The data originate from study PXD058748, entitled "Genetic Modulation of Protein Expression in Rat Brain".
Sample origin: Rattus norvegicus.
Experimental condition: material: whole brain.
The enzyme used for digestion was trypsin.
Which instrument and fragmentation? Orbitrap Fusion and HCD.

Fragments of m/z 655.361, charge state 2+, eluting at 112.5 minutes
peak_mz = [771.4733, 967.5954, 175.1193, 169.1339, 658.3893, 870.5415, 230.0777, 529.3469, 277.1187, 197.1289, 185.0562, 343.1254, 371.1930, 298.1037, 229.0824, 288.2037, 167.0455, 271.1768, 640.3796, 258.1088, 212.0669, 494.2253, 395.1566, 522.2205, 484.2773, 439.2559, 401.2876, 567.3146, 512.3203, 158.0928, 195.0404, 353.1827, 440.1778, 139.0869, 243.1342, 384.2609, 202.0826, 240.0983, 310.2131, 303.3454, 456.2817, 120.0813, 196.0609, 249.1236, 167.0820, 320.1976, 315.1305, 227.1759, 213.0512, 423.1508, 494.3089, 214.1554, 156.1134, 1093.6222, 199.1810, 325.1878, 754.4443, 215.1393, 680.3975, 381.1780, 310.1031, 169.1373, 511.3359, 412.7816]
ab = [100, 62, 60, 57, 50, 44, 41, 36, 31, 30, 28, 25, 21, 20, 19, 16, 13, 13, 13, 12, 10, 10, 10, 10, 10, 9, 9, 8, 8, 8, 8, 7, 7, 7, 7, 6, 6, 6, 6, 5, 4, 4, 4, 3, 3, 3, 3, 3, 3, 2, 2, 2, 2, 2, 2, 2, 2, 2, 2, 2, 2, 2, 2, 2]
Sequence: [+42.0106]-ADNPVLEQLLR
Assignment confidence: secure, 99%
Mods: acetylation on the N-terminus; Molecular formula: C57H96N16O19; Matched intensity: 80%; Cleavages seen: 9 of 10; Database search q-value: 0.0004; Neutral mass: 1308.707 Da; Residues whose order the peaks leave open: A1-D2
Assignments:
mz,ion
771.4733,y6
967.5954,y8
175.1193,y1
169.1339,int(PV-CO)
658.3893,y5
870.5415,y7
230.0777,int(DN)
529.3469,y4
197.1289,int(PV)
343.1254,b3
371.1930,int(LEQ)
229.0824,b2
288.2037,y2
271.1768,y2-NH3
640.3796,y5-H2O
258.1088,int(EQ)
522.2205,b5-NH3
484.2773,int(LEQL)
439.2559,int(PVLE)
401.2876,y3
567.3146,int(PVLEQ)
512.3203,y4-NH3
158.0928,y1-NH3
353.1827,int(LEQ-H2O)
440.1778,b4
243.1342,int(LE)
384.2609,y3-NH3
202.0826,int(DN-CO)
240.0983,int(EQ-H2O)
310.2131,int(PVL)
315.1305,a3
227.1759,int(LL)
423.1508,b4-NH3
199.1810,int(LL-CO)
754.4443,y6-NH3
215.1393,int(LE-CO)
680.3975,int(PVLEQL)
511.3359,y4-H2O